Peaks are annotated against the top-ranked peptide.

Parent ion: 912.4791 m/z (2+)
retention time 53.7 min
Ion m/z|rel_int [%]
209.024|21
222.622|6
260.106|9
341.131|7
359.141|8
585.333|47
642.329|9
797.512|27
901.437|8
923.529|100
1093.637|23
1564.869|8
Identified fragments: [(585.333, "y(6)"), (923.529, "y(10)"), (1093.637, "y(12) +GL"), (1564.869, "y(16)"), (260.106, "b(2) +VC(+57.02)"), (901.437, "b(8)"), (359.141, "C(+57.02)PT internal"), (642.329, "PTC(+57.02)LGL internal")]
Putative IDs:
1. VC(+57.02)PTC(+57.02)LGLPGALPAVNGK 60%

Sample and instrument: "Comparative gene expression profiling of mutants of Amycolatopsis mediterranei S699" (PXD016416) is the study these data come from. Taxonomy: Amycolatopsis mediterranei S699. Experimental condition: material: cells. The proteins were cleaved with trypsin. Recorded on Q Exactive.